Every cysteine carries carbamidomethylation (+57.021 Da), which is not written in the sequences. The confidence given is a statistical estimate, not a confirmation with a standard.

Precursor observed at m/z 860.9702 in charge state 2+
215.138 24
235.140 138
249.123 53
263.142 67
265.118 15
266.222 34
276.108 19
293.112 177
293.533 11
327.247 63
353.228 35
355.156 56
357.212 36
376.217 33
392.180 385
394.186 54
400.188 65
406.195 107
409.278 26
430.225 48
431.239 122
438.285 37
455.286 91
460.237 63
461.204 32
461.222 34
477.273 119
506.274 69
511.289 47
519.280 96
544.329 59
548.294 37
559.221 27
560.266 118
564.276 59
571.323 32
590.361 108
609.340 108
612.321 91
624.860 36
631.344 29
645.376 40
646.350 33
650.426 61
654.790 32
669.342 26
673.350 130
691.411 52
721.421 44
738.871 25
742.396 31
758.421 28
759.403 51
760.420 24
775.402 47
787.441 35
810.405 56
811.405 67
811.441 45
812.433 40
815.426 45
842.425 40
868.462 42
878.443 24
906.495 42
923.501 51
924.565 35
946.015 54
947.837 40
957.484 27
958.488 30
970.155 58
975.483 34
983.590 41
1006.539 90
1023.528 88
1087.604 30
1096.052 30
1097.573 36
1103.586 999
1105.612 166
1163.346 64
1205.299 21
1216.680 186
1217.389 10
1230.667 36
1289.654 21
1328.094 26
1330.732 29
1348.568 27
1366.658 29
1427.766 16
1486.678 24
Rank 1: VYEILPTFDVLHFK - high, 99%
Modifications: none | Formula: C85H125N17O21 | Calculated mass: 1719.9236 Da | Precursor mass error: +1.3 ppm | Explained intensity: 36% | Backbone bonds with an ion: 10 of 13 | From protein: Pannexin-1 (PANX1, Q96RD7) | Protein positions: 308-321 | Organism: Homo sapiens | Observed mass: 1719.926 Da | Residues whose order the peaks leave open: T7-F8, D9-V10, F13-K14
Peaks accounted for: 1103.59 -> y9, 392.18 -> b3, 1216.68 -> y10, 235.14 -> a2, 431.24 -> y3, 519.28 -> int(YEIL), 1006.54 -> y8, 263.14 -> b2, 544.33 -> y4, 811.44 -> y13 2+, 461.20 -> int(PTFD), 758.42 -> y6, 1427.77 -> b12

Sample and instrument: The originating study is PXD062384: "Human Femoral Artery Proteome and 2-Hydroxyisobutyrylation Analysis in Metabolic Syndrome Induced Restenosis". The sample derives from Homo sapiens. Protein digestion was performed with trypsin. The measurements were made on timsTOF Pro. The software merged each recognised isotope cluster into one peak at charge 1.